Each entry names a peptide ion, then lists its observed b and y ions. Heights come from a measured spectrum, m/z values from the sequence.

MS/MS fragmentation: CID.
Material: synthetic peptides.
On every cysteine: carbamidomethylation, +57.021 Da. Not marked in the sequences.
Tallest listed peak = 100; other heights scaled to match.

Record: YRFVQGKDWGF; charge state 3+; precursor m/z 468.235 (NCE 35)
166.086   7 (y1)
223.108   3 (y2)
283.658   3 (b4++)
320.172   5 (b2)
347.687   28 (b5++)
355.169   2 (y6++)
376.198   1 (b6++)
419.198   11 (y7++)
440.245   2 (b7++)
497.759   2 (b8++)
566.309   15 (b4)
590.799   14 (b9++)
619.309   100 (b10++)
652.309   1 (y5)
694.367   7 (b5)
709.330   29 (y6)
837.389   4 (y7)

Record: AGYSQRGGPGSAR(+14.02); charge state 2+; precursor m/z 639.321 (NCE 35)
189.135   7 (y1)
260.172   3 (y2)
292.129   4 (b3)
347.204   4 (y3)
379.161   5 (b4)
386.215   4 (y8++)
404.225   3 (y4)
450.244   7 (y9++)
493.760   7 (y10++)
501.278   26 (y5)
507.220   4 (b5)
509.739   2 (b11++)
545.257   3 (b12++)
558.299   24 (y6)
575.292   9 (y11++)
603.802   5 (y12++)
615.321   100 (y7)
663.321   21 (b6)
720.342   7 (b7)
777.364   18 (b8)
874.417   1 (b9)
931.438   7 (b10)
1018.470   12 (b11)
1089.507   44 (b12)

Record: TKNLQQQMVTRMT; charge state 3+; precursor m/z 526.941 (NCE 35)
230.150   13 (b2)
251.106   5 (y2)
293.171   2 (b5++)
304.165   5 (y5++)
344.193   2 (b3)
357.201   8 (b6++)
369.685   5 (y6++)
407.207   14 (y3)
421.230   24 (b7++)
433.715   9 (y7++)
457.277   10 (b4)
486.750   58 (b8++)
497.744   26 (y8++)
508.255   73 (y4)
536.284   19 (b9++)
561.773   12 (y9++)
585.336   17 (b5)
586.808   11 (b10++)
607.323   100 (y5)
618.315   3 (y10++)
664.859   33 (b11++)
675.337   36 (y11++)
713.394   8 (b6)
730.379   52 (b12++)
738.364   25 (y6)
739.384   12 (y12++)
841.453   8 (b7)
866.422   4 (y7)
972.493   5 (b8)

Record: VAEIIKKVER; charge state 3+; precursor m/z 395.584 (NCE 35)
171.113   9 (b2)
175.119   4 (y1)
266.166   2 (y4++)
300.155   2 (b3)
304.162   2 (y2)
330.214   3 (y5++)
386.756   16 (y6++)
403.230   3 (y3)
443.298   10 (y7++)
507.819   70 (y8++)
531.325   3 (y4)
543.338   100 (y9++)

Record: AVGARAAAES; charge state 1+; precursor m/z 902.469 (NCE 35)
448.204   3 (y5)
455.272   14 (b5)
526.310   7 (b6)
597.347   7 (b7)
604.305   5 (y6)
668.384   10 (b8)
732.363   3 (y8)
797.426   100 (b9)
831.432   2 (y9)

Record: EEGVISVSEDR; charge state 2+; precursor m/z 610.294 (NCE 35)
175.119   1 (y1)
259.092   3 (b2)
290.146   6 (y2)
316.114   2 (b3)
403.206   1 (y7++)
415.182   10 (b4)
419.188   6 (y3)
481.251   1 (y9++)
506.221   56 (y4)
528.266   11 (b5)
605.289   6 (y5)
692.321   100 (y6)
714.367   4 (b7)
805.405   94 (y7)
904.473   2 (y8)
961.495   12 (y9)